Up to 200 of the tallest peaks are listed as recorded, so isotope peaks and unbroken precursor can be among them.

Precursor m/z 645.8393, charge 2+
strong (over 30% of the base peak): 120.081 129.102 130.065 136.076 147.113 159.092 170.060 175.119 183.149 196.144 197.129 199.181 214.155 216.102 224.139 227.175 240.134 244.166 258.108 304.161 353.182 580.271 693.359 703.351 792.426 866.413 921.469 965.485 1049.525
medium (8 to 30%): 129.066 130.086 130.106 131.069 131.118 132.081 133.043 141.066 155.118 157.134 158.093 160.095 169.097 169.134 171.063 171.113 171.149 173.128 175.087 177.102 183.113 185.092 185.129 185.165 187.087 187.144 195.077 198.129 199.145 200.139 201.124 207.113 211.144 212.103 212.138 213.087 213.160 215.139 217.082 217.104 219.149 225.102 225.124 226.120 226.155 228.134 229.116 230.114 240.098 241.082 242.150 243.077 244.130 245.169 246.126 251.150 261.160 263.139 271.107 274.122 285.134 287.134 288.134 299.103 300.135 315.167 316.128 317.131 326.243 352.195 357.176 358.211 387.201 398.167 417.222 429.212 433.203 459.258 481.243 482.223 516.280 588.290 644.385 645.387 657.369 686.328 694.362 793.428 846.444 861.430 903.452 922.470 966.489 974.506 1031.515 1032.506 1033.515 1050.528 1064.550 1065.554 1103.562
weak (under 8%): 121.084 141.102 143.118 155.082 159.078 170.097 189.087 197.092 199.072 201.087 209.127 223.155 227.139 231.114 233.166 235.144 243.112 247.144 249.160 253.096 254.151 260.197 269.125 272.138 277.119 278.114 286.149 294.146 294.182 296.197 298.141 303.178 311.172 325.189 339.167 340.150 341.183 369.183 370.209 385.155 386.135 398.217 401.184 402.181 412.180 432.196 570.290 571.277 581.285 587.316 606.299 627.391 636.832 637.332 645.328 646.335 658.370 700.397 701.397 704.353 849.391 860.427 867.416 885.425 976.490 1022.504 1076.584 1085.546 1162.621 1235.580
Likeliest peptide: QLQEVLFEER
Reliability: 0.99
Modifications: none; Molecular formula: C57H91N15O19; Calculated mass: 1289.6616 Da; Matched intensity: 25%; Bonds covered: 9 of 9; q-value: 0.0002; Species: Treponema denticola; Observed mass: 1289.664 Da
Peak labels: y1 at 175.119, y2 at 304.161, y3 at 433.203, y4 at 580.271, y5 at 693.359, y6 at 792.426, y7 at 921.469, y8 at 1049.525, y9 at 1162.621, b2 at 242.150, b3 at 370.209, y1-NH3 at 158.093, y2-H2O at 286.149, y2-NH3 at 287.134, y7-H2O at 903.452, y8-H2O at 1031.515, y8-NH3 at 1032.506, b2-H2O at 224.139, b2-NH3 at 225.124, b3-H2O at 352.195, b3-NH3 at 353.182, b4-H2O at 481.243, b4-NH3 at 482.223, a2 at 214.155, prec-H2O++ at 636.832, QEV-H2O internal at 339.167, QEV internal at 357.176, Imm-F at 120.081, Imm-F iso1 at 121.084, prec-H2O++ iso1 at 637.332, y5 iso1 at 694.362, y6 iso1 at 793.428, y7 iso1 at 922.470, y8-NH3 iso1 at 1033.515, y8 iso1 at 1050.528
Probable second peptide in the scan: WELC(cam)LQTNPK (2+, m/z 644.82): y1 at 147.113, y2 at 244.166, b2 at 316.128, y3 at 358.211, b3 at 429.212, y4 at 459.258, y5 at 587.316, y6 at 700.397, y7 at 860.427

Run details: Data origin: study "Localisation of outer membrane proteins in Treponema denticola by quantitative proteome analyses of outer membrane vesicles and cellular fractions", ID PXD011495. Biological source: Treponema denticola ATCC 35405. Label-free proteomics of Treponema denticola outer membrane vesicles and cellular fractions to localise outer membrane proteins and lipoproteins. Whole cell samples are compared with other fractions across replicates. Cleavage enzyme: trypsin. These spectra were measured on Q Exactive.